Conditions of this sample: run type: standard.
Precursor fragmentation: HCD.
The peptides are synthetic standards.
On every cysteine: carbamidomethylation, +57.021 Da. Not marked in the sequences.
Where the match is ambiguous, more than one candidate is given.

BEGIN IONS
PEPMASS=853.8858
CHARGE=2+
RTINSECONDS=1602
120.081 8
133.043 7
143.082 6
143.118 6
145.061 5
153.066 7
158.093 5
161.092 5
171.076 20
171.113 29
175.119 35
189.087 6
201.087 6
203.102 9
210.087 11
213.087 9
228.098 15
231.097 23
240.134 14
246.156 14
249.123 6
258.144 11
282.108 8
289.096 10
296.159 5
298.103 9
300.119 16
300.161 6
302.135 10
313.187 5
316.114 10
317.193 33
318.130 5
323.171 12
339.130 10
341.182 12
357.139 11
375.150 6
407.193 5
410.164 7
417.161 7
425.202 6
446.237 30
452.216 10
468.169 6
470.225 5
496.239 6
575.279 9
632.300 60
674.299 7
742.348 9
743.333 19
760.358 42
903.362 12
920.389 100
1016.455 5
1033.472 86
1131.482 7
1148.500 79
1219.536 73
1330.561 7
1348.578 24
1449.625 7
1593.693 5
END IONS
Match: LGSTEADLCQGEEAAR
Assignment confidence: secure
Mods: only the fixed ones; Share of listed intensity explained: 86%; Backbone bonds with an ion: 15 of 15; Order not fixed by the main ion series: none
Annotated peaks: [(133.043, "Imm-C(cam)"), (143.082, "int. AA"), (143.118, "a2+"), (145.061, "int. GS"), (158.093, "y1-NH3+"), (161.092, "int. ST-CO"), (171.076, "int. ST-H2O"), (171.113, "b2+"), (175.119, "y1+"), (189.087, "int. ST"), (201.087, "int. EA"), (203.102, "int. TE-CO"), (213.087, "int. TE-H2O"), (231.097, "int. TE"), (240.134, "b3-H2O+"), (246.156, "y2+"), (258.144, "b3+"), (289.096, "int. CQ"), (298.103, "int. EAD-H2O"), (300.119, "int. STE-H2O"), (302.135, "int. TEA"), (316.114, "int. EAD"), (317.193, "y3+"), (318.130, "int. STE"), (341.182, "b4-H2O+"), (375.150, "int. GSTE"), (417.161, "int. TEAD"), (446.237, "y4+"), (470.225, "b5-H2O+"), (575.279, "y5+"), (632.300, "y6+"), (674.299, "b7+"), (742.348, "y7-H2O+"), (743.333, "y7-NH3+"), (760.358, "y7+"), (903.362, "y8-NH3+"), (920.389, "y8+"), (1016.455, "y9-NH3+"), (1033.472, "y9+"), (1131.482, "y10-NH3+"), (1148.500, "y10+"), (1219.536, "y11+"), (1330.561, "y12-H2O+"), (1348.578, "y12+"), (1449.625, "y13+"), (1593.693, "y15+")]